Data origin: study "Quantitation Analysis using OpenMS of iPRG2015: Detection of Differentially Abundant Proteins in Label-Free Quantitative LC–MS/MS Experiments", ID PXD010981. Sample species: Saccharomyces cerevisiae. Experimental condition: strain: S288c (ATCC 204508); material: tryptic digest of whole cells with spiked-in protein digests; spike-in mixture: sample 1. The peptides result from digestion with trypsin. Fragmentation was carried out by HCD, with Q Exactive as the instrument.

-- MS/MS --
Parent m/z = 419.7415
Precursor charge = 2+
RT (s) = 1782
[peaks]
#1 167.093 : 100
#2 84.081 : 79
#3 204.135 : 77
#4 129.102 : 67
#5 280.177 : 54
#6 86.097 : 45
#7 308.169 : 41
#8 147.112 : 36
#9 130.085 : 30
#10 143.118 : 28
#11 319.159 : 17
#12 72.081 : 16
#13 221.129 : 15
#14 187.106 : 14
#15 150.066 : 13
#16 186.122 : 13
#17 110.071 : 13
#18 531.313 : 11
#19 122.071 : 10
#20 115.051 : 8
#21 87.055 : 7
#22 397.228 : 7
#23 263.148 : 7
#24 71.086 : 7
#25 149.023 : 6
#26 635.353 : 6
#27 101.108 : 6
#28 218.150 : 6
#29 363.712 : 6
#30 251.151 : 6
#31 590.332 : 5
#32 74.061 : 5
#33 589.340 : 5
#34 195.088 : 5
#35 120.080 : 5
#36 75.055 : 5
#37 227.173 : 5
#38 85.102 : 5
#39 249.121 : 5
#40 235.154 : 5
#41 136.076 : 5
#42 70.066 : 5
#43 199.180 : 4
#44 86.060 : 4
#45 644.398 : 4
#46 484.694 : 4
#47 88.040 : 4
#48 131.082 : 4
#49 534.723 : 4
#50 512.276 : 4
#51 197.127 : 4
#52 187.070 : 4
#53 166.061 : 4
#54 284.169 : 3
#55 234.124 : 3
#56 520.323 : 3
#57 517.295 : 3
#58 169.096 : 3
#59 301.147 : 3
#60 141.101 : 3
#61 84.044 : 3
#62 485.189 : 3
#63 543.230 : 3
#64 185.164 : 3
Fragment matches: 72.081 [imm(V)] | 84.081 [imm(K-NH3)] | 86.097 [imm(L/I)] | 88.040 [imm(D)] | 101.108 [imm(K)] | 110.071 [imm(H)] | 129.102 [y1-H2O] | 130.085 [y1-NH3] | 147.112 [y1] | 167.093 [a1] | 186.122 [y2-H2O] | 187.106 [y2-NH3] | 195.088 [b1] | 199.180 [int. II-CO] | 204.135 [y2] | 227.173 [int. II] | 280.177 [a2] | 301.147 [y3-H2O] | 308.169 [b2] | 319.159 [y3] | 520.323 [b4] | 531.313 [y5] | 635.353 [b5] | 644.398 [y6]
Suggested sequence: [Carbamidomethyl]-HIIVDGK
Confidence: moderate
Alternative assignments: H[Carbamidomethyl]IIVDGK (very weak)
The peaks do not settle the modification site.
Source protein: Glyceraldehyde-3-phosphate dehydrogenase 3 (TDH3, P00359); Species: Saccharomyces cerevisiae; Observed mass: 837.468 Da